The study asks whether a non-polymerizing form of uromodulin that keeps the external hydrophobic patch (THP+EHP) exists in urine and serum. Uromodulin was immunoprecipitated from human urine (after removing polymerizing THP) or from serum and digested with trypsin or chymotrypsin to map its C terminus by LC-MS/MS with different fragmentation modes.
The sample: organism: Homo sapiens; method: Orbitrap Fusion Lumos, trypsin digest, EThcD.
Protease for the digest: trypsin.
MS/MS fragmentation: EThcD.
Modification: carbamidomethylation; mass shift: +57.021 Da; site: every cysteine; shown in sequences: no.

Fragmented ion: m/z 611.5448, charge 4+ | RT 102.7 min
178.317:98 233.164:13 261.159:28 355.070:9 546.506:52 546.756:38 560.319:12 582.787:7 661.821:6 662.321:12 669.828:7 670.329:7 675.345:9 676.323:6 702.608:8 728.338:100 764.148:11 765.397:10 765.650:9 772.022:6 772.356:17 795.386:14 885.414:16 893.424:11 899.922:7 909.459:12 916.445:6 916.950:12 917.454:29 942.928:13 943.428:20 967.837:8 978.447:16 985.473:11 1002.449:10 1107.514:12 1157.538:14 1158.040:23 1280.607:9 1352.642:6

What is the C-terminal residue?
Lysine, symbol K.

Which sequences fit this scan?
LFPNADFYHASAYHFM[Oxidation]GIPTK
Probability: 0.99
Also possible: -

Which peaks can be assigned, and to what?
728.338 y19+++, 546.506 y19++++, 546.756 y19++++ isotope, 261.159 b2, 1158.040 c20++ isotope, 943.428 z16++ isotope, 772.356 c20+++ isotope, 885.414 z15++, 978.447 z17++, 1157.538 c20++, 233.164 a2, 942.928 z16++, 560.319 c5, 893.424 y15++, 985.473 c8, 675.345 c6, 1280.607 c11, 899.922 c15++, 670.329 y12++ isotope, 582.787 z10++, 669.828 y12++, 676.323 c12++, 772.022 c20+++, 661.821 z12++